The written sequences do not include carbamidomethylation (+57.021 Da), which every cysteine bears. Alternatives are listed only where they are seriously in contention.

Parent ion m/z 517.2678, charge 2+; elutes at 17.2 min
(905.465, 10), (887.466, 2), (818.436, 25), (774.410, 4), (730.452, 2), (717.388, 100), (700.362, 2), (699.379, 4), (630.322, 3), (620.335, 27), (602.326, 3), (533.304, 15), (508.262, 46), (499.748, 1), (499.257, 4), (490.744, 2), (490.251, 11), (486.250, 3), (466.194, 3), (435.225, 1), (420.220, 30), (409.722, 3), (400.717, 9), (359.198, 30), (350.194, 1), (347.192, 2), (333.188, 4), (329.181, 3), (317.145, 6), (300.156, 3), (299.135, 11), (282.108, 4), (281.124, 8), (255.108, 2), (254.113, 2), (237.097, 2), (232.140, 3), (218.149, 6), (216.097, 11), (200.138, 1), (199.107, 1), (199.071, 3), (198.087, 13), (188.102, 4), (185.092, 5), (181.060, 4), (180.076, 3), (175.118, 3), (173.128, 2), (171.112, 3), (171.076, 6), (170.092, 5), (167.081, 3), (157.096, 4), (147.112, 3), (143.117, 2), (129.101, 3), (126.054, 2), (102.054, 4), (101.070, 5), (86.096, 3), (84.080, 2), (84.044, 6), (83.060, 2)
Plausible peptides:
- QSTPSISTGR (prob. 0.99)
PTMs: none
Elemental formula: C41H72N14O17
Monoisotopic mass: 1032.5200 Da
Error: +1.0 ppm
Cleavages seen: 9 of 9
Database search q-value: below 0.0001
Protein match: FAD Malate-dehydrogenase (MDH-FAD) (TGME49_288500, S8GHC9)
Organism: Toxoplasma gondii
Measured neutral mass: 1032.521 Da
Assigned peaks: 84.044 [imm. Q-NH3], 86.096 [imm. L/I], 101.070 [a1], 157.096 [int(PS-CO)], 167.081 [int(PS-H2O)], 171.112 [int(TP-CO)], 175.118 [y1], 185.092 [int(PS)], 188.102 [a2], 198.087 [b2-H2O], 199.071 [b2-NH3], 199.107 [int(TP)], 216.097 [b2], 232.140 [y2], 299.135 [b3-H2O], 317.145 [b3], 333.188 [y3], 350.194 [y7-H2O++], 359.198 [y7++], 400.717 [y8-H2O++], 409.722 [y8++], 420.220 [y4], 508.262 [parent-H2O++], 533.304 [y5], 602.326 [y6-H2O], 620.335 [y6], 699.379 [y7-H2O], 700.362 [y7-NH3], 717.388 [y7], 818.436 [y8], 905.465 [y9]

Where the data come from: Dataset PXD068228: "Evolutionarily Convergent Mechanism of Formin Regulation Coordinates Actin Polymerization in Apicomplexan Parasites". Species sampled: Toxoplasma gondii ME49. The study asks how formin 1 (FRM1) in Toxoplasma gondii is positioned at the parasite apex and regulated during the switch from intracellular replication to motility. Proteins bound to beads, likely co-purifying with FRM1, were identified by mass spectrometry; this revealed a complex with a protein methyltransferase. Sample details: strain: ME49; extract: in-gel tryptic digest. The protease used was trypsin. The peptides were measured on Orbitrap Eclipse.